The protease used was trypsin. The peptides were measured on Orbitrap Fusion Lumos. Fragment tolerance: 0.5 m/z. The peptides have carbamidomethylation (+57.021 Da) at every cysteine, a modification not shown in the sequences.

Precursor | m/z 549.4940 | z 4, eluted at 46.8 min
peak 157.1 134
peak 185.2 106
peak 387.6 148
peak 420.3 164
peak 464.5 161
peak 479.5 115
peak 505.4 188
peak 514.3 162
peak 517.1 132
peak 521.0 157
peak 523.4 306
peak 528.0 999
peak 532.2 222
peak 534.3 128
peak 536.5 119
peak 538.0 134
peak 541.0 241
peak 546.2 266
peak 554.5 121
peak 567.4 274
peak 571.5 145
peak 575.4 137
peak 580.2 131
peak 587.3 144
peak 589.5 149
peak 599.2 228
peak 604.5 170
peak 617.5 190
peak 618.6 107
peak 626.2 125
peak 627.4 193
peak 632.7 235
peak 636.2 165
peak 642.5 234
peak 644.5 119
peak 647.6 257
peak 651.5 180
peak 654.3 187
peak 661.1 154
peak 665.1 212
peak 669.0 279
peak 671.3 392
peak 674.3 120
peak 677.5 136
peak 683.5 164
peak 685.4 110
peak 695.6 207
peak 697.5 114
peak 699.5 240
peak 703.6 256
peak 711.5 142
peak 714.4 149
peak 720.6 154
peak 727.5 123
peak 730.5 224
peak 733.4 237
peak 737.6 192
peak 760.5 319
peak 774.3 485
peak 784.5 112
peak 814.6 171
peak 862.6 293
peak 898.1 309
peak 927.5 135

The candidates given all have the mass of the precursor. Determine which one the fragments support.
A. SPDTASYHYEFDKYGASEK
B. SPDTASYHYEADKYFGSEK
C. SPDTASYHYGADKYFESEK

Option B, SPDTASYHYEADKYFGSEK. Matches among the b and y ions: 15 for A, 18 for B and 15 for C.

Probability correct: 99%
Assigned peaks:
157.1 a2
185.2 b2
420.3 y4
567.4 y5 or b10-H2O²⁺
587.3 y10²⁺
669.0 y11²⁺
671.3 y17³⁺
730.5 y6
733.4 b13²⁺
737.6 y12²⁺
862.6 y14²⁺
898.1 y15²⁺